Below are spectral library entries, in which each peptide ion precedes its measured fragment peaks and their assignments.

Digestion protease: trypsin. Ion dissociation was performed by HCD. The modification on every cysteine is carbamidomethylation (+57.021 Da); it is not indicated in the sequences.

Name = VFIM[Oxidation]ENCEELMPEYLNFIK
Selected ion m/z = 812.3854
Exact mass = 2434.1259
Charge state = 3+
#m/z|RA|ion
175.119|913|
187.144|790|
197.129|651|
199.108|1698|internal PE-CO
201.124|847|
215.139|731|
219.150|536|a(2)
227.103|2637|internal PE
228.134|568|internal LN
230.115|493|
233.166|547|
241.081|519|internal EE-H2O
247.144|1018|b(2)
259.092|576|internal EE
262.118|484|internal NF
263.140|4666|
279.098|544|
360.228|825|b(3)
390.166|2101|internal PEY
391.127|588|internal M[Oxidation]EN
391.201|569|internal YLN
407.267|630|y(3)
408.199|502|internal FIM[Oxidation]
419.125|524|internal CEE
456.290|436|
471.255|411|
475.256|599|
503.250|1298|internal PEYL
504.209|421|internal IM[Oxidation]EN
504.279|592|y(4)-NH3
507.261|593|b(4)
512.207|646|
512.278|3218|y(8)^2+
521.308|1428|y(4)
538.273|417|
600.272|415|
617.295|936|internal PEYLN
634.393|652|y(5)
636.309|635|b(5)
655.611|419|
686.349|433|b(6)-CH4SO
737.363|470|
747.336|1235|
750.349|1249|b(6)
751.366|474|
764.360|1873|internal PEYLNF
780.357|446|
797.456|2194|y(6)
798.449|1289|
809.256|458|
871.420|518|
877.443|566|
907.426|633|
910.387|983|b(7)
926.499|1328|y(7)
1006.528|515|y(8)-NH3
1022.384|580|b(8)-NH3
1023.555|10000|y(8)
1039.432|947|b(8)
1151.443|660|b(9)-NH3
1154.594|1008|y(9)
1168.476|2108|b(9)
1169.452|1678|
1170.472|588|
$$$$
How sure: 0.99

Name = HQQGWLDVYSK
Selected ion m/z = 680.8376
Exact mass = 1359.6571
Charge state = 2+
#m/z|RA|ion
101.072|1375|Q immonium
102.056|939|
110.072|6855|H immonium
120.081|3831|
129.066|759|
129.102|3945|y(1)-H2O
130.086|1942|y(1)-NH3
133.043|1462|
136.076|5029|Y immonium
138.055|1127|
147.113|3049|y(1)
155.093|1709|
155.118|1155|
157.097|783|
159.092|1212|W immonium
159.113|2186|
169.134|779|
171.113|876|
175.119|2089|
183.113|994|
184.073|2089|
187.108|2351|
187.144|970|
197.129|1218|
199.108|961|
201.123|751|
214.155|967|
215.139|1089|
227.103|1049|
228.135|1036|
234.145|3003|y(2)
242.150|978|
246.127|10000|
249.100|1399|b(2)-NH3
266.125|2341|b(2)
270.181|1373|
272.173|1035|
274.122|4875|
357.251|1294|
369.141|767|
376.172|857|b(3)-H2O
397.207|1672|y(3)
405.752|995|
421.190|1837|
470.714|1126|
496.276|1187|y(4)
533.282|1455|
535.799|809|
536.296|1554|
611.303|858|y(5)
700.399|1135|
816.417|1076|
844.498|811|
863.465|1302|
865.393|1960|b(7)
940.419|3782|
964.465|1036|b(8)
972.526|755|
973.516|829|
974.513|969|
1070.581|776|
1071.580|1929|
1078.526|948|y(9)-NH3
1087.484|1620|
$$$$
How sure: 0.99